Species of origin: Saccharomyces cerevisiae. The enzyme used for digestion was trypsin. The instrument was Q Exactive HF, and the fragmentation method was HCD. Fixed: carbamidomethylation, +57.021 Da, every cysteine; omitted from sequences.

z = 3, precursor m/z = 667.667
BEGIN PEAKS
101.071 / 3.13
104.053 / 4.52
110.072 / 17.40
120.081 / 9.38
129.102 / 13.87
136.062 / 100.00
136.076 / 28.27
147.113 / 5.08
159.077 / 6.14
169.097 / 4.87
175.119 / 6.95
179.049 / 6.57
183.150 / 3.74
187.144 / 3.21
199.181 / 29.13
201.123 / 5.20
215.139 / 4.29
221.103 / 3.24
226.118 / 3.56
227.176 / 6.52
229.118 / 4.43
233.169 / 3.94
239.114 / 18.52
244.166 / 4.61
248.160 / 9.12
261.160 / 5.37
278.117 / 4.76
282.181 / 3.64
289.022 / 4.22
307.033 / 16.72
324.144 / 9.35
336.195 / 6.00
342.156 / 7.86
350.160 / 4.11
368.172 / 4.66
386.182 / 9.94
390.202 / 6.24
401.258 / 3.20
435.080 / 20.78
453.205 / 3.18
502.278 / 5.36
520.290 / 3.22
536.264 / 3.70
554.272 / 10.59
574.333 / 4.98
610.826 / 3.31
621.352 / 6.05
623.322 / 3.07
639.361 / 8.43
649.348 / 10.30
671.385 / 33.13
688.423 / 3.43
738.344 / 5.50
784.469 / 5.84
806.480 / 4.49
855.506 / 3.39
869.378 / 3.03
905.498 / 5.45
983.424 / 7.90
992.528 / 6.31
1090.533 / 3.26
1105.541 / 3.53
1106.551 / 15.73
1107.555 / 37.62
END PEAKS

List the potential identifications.
SVHEVADMNYAIPANTIR
ID confidence: 0.99

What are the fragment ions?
{"immonium M": 104.053, "immonium H": 110.072, "immonium Y": 136.076, "b2-H2O": 169.097, "y1": 175.119, "int(AIP)": 282.181, "y6++": 336.195, "b4": 453.205, "y5": 574.333, "b6": 623.322, "y6": 671.385, "b7": 738.344, "y7": 784.469, "y8": 855.506, "b8": 869.378, "b9": 983.424}

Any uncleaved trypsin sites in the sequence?
None present.